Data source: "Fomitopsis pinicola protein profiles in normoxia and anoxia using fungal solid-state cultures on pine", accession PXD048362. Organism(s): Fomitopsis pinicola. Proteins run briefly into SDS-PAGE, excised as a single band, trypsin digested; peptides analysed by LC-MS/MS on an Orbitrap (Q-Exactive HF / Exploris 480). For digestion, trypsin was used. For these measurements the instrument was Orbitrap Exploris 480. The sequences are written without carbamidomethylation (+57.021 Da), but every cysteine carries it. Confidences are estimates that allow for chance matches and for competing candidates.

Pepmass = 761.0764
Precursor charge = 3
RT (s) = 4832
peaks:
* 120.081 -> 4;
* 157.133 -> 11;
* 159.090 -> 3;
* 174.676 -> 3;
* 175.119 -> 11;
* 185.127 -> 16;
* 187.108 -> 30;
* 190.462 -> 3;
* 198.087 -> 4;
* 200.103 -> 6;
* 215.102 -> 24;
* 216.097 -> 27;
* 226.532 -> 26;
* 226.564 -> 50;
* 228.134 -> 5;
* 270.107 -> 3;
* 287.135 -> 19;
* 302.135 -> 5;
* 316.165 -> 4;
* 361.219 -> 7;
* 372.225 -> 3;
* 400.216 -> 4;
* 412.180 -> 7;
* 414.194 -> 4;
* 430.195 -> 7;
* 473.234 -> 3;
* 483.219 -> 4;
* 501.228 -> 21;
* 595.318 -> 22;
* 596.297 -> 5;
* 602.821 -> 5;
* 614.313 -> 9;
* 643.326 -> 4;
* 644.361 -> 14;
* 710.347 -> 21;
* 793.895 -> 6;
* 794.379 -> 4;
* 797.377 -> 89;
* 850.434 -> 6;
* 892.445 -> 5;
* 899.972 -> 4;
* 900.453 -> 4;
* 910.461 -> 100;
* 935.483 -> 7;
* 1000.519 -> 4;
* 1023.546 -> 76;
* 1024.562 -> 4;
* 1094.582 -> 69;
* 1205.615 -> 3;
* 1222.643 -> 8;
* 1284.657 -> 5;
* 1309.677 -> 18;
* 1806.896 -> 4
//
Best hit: ALVQAVLSQSPWNKDPLCVR - 90%
Molecular formula: C101H165N29O29S
Calculated monoisotopic mass: 2280.2049 Da
Precursor error: +1.1 ppm
Explained intensity: 10%
Cleavages seen: 8 of 19
Source protein: Amidase domain-containing protein (FOMPIDRAFT_1045800, S8FTI5)
Location: 281-300
Measured neutral mass: 2280.207 Da
Residues whose order the peaks leave open: A1-L2, V3-Q4, S8-S10, P11-D15, P16-V19
Labelled peaks: 157.13 (a(2)), 159.09 (imm(W)), 175.12 (y(1)), 185.13 (b(2)), 644.36 (y(5)), 793.90 (y(13) 2+), 850.43 (y(14) 2+), 899.97 (y(15) 2+), 935.48 (y(16) 2+), 1284.66 (y(10))